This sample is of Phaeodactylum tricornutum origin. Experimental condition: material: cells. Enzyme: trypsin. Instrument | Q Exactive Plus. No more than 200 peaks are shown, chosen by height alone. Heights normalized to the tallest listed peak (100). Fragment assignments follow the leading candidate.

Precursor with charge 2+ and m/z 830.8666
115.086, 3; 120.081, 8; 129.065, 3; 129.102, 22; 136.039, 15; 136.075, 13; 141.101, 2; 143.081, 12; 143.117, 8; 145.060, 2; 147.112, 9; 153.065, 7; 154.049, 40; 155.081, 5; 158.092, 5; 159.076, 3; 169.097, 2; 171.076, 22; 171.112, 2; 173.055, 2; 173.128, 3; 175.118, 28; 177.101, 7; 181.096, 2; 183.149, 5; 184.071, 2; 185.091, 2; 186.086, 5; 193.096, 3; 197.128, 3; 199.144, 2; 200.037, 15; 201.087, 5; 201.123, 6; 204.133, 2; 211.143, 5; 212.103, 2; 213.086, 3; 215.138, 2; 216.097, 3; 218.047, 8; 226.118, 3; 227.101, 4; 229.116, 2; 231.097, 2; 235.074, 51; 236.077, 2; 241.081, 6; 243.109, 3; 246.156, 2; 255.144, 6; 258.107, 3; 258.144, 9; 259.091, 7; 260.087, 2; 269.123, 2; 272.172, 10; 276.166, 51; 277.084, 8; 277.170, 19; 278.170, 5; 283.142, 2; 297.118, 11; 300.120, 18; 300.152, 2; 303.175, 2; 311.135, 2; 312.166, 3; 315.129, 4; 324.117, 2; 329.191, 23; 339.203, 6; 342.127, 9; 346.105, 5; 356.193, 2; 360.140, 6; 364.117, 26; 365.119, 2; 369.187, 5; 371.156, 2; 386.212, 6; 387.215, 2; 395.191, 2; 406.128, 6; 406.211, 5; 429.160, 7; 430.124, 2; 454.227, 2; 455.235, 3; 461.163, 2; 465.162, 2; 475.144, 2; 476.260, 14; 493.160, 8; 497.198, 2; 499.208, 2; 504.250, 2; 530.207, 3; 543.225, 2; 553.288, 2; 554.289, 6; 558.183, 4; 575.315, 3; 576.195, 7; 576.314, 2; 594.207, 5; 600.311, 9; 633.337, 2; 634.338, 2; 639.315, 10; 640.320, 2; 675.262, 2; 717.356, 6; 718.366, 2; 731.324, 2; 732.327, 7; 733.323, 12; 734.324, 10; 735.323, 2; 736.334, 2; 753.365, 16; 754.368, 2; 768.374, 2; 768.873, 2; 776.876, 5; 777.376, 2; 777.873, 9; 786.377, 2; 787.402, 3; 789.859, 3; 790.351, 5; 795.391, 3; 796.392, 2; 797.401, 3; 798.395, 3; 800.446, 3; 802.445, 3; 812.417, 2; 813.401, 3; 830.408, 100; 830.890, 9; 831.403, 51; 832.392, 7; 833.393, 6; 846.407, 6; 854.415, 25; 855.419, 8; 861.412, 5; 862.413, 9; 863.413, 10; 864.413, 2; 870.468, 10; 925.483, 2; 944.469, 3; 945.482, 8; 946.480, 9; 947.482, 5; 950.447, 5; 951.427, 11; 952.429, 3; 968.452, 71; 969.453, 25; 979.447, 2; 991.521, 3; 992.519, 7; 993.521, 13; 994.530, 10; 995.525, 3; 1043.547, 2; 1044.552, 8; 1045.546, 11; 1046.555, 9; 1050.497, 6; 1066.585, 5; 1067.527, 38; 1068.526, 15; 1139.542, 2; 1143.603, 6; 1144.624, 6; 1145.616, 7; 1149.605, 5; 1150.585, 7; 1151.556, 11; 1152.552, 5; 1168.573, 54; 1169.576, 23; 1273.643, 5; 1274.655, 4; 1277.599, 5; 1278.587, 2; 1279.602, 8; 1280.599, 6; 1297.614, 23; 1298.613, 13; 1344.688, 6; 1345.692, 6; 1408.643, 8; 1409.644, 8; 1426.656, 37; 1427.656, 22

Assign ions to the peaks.
- 175.118: y1 +R
- 272.172: y2 +P
- 329.191: y3 +G
- 476.260: y4 +F
- 753.365: y6 +NY
- 854.415: y7 +T
- 968.452: y8 +N
- 1067.527: y9 +V
- 1168.573: y10 +T
- 1297.614: y11 +E
- 1426.656: y12 +E
- 235.074: b2 +SM(ox)
- 364.117: b3 +E
- 493.160: b4 +E
- 594.207: b5 +T
- 158.092: y1-NH3
- 255.144: y2-NH3
- 312.166: y3-NH3
- 950.447: y8-H2O
- 951.427: y8-NH3
- 1050.497: y9-NH3
- 1151.556: y10-NH3
- 1279.602: y11-H2O
- 1408.643: y12-H2O
- 1409.644: y12-NH3
- 171.076: b2-CH4SO
- 300.120: b3-CH4SO
- 346.105: b3-H2O
- 429.160: b4-CH4SO
- 475.144: b4-H2O
- 530.207: b5-CH4SO
- 576.195: b5-H2O
- 675.262: b6-H2O
- 465.162: a4
- 155.081: int. GP
- 173.128: int. TV-CO
- 201.123: int. TV
- 213.086: int. ET-H2O
- 216.097: int. NT
- 231.097: int. ET
- 241.081: int. EE-H2O
- 259.091: int. EE
- 277.084: int. M(ox)E
- 342.127: int. EET-H2O
- 360.140: int. EET
- 406.128: int. M(ox)EE
- 120.081: imm(F)
- 136.075: imm(Y)
- 236.077: b2 13C
- 365.119: b3 13C
- 754.368: y6 13C
- 855.419: y7 13C
- 952.429: y8-NH3 13C
- 969.453: y8 13C
- 1068.526: y9 13C
- 1152.552: y10-NH3 13C
- 1169.576: y10 13C
- 1280.599: y11-H2O 13C
- 1298.613: y11 13C
- 1427.656: y12 13C

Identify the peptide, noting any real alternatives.
#1 SM(ox)EETVNTNYFGPR: very strong

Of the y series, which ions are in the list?
y1, y2, y3, y4, y6, y7, y8, y9, y10, y11 and y12.

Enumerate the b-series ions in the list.
b2, b3, b4 and b5.

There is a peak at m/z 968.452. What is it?
The peak at m/z 968.452 is y8: the last 8 residues (NTNYFGPR), charge 1+.

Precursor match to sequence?
The m/z calculates to 830.8672, so the error is -0.7 ppm.